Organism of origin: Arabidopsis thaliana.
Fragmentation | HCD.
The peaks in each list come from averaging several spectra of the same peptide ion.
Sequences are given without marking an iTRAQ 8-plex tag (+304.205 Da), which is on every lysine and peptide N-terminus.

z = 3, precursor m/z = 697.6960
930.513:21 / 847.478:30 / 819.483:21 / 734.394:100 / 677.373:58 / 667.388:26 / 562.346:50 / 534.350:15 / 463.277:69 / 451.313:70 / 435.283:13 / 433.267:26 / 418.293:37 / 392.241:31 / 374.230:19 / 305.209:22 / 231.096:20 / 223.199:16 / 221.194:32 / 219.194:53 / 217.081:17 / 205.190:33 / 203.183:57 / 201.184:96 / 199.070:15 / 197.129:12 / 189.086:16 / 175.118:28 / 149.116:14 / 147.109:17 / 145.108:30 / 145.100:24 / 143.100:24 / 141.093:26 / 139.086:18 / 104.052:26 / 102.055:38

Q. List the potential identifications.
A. SAVDGLTEMSESEK
P(correct): 0.99

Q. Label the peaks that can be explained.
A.
* 102.055 = immonium E
* 104.052 = immonium M
* 189.086 = int SE-CO
* 199.070 = int SE-H2O
* 217.081 = int SE
* 231.096 = int TE
* 305.209 = tag ion
* 392.241 = b1
* 435.283 = a2
* 451.313 = y1
* 463.277 = b2
* 534.350 = a3
* 562.346 = b3
* 667.388 = y3
* 677.373 = b4
* 734.394 = b5
* 819.483 = a6
* 847.478 = b6
* 930.513 = b7-H2O